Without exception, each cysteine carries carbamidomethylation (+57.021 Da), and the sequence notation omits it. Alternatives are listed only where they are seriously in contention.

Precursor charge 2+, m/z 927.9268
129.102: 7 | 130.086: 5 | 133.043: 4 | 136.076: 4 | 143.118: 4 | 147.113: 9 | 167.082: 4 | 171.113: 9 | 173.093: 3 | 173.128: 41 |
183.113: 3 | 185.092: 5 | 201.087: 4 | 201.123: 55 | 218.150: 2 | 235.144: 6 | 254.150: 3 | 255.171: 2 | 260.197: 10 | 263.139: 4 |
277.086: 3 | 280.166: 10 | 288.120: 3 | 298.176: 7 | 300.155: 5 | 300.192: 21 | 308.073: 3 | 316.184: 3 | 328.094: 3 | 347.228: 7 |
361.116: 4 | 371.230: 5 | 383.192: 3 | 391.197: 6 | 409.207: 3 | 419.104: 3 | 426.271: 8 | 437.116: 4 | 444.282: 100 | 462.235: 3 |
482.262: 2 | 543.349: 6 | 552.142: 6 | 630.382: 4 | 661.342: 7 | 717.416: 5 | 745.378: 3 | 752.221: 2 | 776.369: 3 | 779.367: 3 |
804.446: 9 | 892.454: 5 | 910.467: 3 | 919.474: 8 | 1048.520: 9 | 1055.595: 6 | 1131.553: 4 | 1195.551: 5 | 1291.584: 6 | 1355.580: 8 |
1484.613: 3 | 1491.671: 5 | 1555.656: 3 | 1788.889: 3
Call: TVVAECM(ox)EDSSSVPSIK
Assignment confidence: high, 99%
Next best: none in contention
Calculated mass: 1853.8387 Da; Error: +0.2 ppm; Intensity explained: 84%; Bonds covered: 15 of 16; Cleavage: one end was not made by the enzyme
What each peak is:
| m/z | ion |
|---|---|
| 444.282 | y4 |
| 201.123 | b2 |
| 173.128 | a2 |
| 300.192 | b3 |
| 260.197 | y2 |
| 280.166 | internal-PSI-H2O |
| 147.113 | y1 |
| 804.446 | y8 |
| 171.113 | internal-VA |
| 1048.520 | y10 |
| 426.271 | y4-H2O |
| 1355.580 | y12 |
| 919.474 | y9 |
| 347.228 | y3 |
| 129.102 | y1-H2O |
| 298.176 | internal-PSI |
| 1291.584 | y12-CH4SO |
| 543.349 | y5 |
| 552.142 | internal-CM(ox)ED |
| 185.092 | internal-PS |
| 371.230 | b4 |
| 300.155 | internal-VAE |
| 130.086 | y1-NH3 |
| 717.416 | y7 |
| 1491.671 | y14-CH4SO |
| 1195.551 | y11 |
| 201.087 | internal-AE |
| 133.043 | C(cam) immonium |
| 630.382 | y6 |
| 437.116 | internal-ECM(ox) |
| 1131.553 | y11-CH4SO |
| 167.082 | internal-PS-H2O |
| 361.116 | internal-AEC |
| 143.118 | internal-VA-CO |
| 419.104 | internal-ECM(ox)-H2O |
| 308.073 | internal-CM(ox) |
| 1555.656 | y14 |
| 173.093 | internal-AE-CO |
| 1484.613 | y13 |
| 277.086 | internal-M(ox)E |
| 183.113 | b2-H2O |
| 482.262 | b5-H2O |

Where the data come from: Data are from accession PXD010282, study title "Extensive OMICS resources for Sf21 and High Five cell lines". The study covers Spodoptera frugiperda and Trichoplusia ni. The sample: strain: Sf21; material: cells; extract: tryptic peptides, high pH reversed-phase prefractionated; method: MaxQuant Andromeda peak list, HCD FTMS. The protease here was trypsin. Charge deconvolution was applied to those fragments whose charge was readable.